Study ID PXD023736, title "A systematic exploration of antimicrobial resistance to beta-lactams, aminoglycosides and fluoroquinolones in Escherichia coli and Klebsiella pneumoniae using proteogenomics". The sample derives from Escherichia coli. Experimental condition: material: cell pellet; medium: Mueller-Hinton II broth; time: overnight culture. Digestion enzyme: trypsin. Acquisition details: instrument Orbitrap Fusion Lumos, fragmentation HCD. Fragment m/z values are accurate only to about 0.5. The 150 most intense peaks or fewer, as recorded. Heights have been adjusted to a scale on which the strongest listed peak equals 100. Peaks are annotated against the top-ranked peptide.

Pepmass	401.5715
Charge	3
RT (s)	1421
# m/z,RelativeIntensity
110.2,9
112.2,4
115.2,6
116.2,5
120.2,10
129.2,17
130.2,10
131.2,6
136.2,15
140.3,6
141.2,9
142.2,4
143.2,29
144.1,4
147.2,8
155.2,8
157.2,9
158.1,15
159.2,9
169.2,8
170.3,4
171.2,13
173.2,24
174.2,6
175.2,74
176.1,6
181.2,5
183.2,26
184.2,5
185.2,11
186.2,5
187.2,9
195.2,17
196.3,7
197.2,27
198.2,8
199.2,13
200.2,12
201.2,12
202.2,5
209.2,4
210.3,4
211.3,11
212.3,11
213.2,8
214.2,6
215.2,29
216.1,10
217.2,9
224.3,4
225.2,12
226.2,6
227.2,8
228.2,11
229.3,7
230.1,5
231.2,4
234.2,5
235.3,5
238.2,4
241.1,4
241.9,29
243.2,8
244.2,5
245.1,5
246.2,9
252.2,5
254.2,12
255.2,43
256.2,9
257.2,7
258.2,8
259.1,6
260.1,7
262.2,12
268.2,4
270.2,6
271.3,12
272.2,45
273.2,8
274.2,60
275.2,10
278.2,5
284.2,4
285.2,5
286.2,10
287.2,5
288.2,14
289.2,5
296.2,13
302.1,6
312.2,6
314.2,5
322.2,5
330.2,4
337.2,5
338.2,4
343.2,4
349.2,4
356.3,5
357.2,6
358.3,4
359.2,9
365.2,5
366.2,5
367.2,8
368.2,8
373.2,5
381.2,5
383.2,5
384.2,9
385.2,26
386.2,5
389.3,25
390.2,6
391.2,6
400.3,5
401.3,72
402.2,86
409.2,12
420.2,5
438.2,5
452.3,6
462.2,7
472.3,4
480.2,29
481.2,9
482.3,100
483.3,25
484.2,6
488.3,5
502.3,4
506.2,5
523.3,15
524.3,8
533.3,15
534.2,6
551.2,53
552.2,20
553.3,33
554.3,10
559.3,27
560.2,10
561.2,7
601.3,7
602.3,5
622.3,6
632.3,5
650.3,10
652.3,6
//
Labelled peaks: 175.2 -> y1, 195.2 -> b2, 272.2 -> y2, 296.2 -> b3, 367.2 -> y3-H2O, 385.2 -> y3, 386.2 -> y3 iso1, 409.2 -> b4, 480.2 -> b5, 481.2 -> b5 iso1, 482.3 -> y4, 483.3 -> y4 iso1, 533.3 -> y11²⁺ or b6-H2O, 551.2 -> b6, 552.2 -> b6 iso1, 553.3 -> y5, 554.3 -> y5 iso1, 650.3 -> b7
Putative peptide: HGTLAAVAPLPR
Match probability: 99%
Modifications: none
Calculated mass: 1201.6931 Da
Precursor mass error: -0.4 ppm
Matched intensity: 28%
Cleavages seen: 10 of 11
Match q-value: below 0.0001